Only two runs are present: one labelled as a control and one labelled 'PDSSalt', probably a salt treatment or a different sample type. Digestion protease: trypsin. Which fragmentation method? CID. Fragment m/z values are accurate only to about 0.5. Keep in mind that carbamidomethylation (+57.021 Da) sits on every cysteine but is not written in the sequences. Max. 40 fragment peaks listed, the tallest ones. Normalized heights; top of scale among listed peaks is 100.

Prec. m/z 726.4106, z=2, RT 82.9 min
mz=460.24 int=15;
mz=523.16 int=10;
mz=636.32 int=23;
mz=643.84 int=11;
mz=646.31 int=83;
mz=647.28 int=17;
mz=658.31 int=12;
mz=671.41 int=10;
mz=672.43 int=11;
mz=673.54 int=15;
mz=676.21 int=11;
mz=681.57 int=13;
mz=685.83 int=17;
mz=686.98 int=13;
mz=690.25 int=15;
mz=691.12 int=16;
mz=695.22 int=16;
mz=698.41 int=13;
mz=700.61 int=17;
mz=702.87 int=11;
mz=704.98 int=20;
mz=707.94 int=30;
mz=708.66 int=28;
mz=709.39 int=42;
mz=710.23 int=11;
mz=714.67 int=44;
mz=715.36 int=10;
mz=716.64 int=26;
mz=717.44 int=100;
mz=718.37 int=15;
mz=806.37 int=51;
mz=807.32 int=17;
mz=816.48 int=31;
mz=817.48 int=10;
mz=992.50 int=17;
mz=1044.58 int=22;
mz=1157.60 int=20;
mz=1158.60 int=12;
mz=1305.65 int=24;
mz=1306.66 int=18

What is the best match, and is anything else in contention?
FFIDLVAGESLIK 99%

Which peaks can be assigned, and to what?
y4 at 460.24, y6 at 646.31, y8 at 816.48, y10 at 1044.58, y11 at 1157.60, b4 at 523.16, b5 at 636.32, b7 at 806.37, b9 at 992.50, b12 at 1305.65, y6 13C at 647.28, b7 13C at 807.32, y8 13C at 817.48, y11 13C at 1158.60, b12 13C at 1306.66